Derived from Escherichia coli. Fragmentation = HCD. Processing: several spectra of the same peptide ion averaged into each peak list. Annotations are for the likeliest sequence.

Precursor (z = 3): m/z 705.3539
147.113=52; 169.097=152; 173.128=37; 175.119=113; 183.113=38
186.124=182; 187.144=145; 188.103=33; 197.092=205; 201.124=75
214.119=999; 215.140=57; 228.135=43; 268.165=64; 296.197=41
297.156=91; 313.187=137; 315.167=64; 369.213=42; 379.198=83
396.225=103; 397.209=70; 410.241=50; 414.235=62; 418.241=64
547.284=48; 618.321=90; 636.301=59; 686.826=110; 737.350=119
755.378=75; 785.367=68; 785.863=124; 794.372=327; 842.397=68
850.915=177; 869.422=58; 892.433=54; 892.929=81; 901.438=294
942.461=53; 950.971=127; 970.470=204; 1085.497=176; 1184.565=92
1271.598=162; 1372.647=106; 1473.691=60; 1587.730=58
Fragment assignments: 147.11 -> y1; 418.24 -> y3; 547.28 -> y4; 618.32 -> y5; 755.38 -> y6; 869.42 -> y7; 970.47 -> y8; 1085.50 -> y9; 1184.57 -> y10; 1271.60 -> y11; 636.30 -> y11(2+); 1372.65 -> y12; 686.83 -> y12(2+); 1473.69 -> y13; 737.35 -> y13(2+); 1587.73 -> y14; 794.37 -> y14(2+); 850.92 -> y15(2+); 901.44 -> y16(2+); 950.97 -> y17(2+); 214.12 -> b2; 313.19 -> b3; 414.24 -> b4; 785.37 -> y14-H2O(2+); 785.86 -> y14-NH3(2+); 842.40 -> y15-NH3(2+); 892.43 -> y16-H2O(2+); 892.93 -> y16-NH3(2+); 942.46 -> y17-NH3(2+); 197.09 -> b2-NH3; 396.23 -> b4-H2O; 397.21 -> b4-NH3; 186.12 -> a2; 173.13 -> int(VT-CO); 183.11 -> int(VT-H2O); 187.14 -> int(TI-CO); 201.12 -> int(VT); 215.14 -> int(TI); 228.14 -> int(IN); 297.16 -> int(NVT-H2O); 315.17 -> int(NVT)
Sequence: VNVTINTTSVDTNHAERDK - high
PTMs: none; Theoretical neutral mass: 2113.0400 Da; Backbone bonds with an ion: 16 of 18